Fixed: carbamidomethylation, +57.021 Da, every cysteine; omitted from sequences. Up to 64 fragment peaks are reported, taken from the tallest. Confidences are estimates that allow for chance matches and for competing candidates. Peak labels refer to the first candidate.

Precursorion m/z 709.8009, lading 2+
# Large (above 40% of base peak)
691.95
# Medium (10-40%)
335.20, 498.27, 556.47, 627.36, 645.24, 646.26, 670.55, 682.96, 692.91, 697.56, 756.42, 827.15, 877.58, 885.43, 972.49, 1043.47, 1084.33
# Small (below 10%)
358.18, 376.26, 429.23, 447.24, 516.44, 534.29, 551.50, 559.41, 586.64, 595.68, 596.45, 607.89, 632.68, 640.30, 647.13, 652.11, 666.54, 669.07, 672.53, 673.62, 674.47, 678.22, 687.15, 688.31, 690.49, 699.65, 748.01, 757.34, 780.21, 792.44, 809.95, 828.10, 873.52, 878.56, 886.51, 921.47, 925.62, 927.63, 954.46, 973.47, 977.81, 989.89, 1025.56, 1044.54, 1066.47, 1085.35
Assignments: y3 (335.20), y4 (498.27), y5 (627.36), y6 (756.42), y7 (885.43), y8 (972.49), y9 (1043.47), b3 (376.26), b4 (447.24), b5 (534.29), b7 (792.44), b8 (921.47), b9 (1084.33), y8-H2O (954.46), y9-H2O (1025.56), b3-H2O (358.18), b4-H2O (429.23), b6-H2O (645.24), b9-H2O (1066.47), y6 isotope (757.34), y7 isotope (886.51), y8 isotope (973.47), y9 isotope (1044.54), b9 isotope (1085.35)
ID: [Formyl]-SLM[Oxidation]ASEEEYSTK (confidence 75%); else S[Formyl]LM[Oxidation]ASEEEYSTK (confidence 15%)
The peaks do not settle the modification site.

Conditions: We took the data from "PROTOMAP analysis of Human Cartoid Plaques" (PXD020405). Sampled organism(s): Homo sapiens. Experimental condition: material: carotid atherosclerotic plaque tissue; clinical group: carotid atherosclerosis; method: SDS-PAGE in-gel tryptic digest, label-free LC-MS/MS; fraction: gel band 14. Digestion protease: trypsin. Precursors were fragmented using CID. The fragment scans are low resolution (about ±0.5 m/z).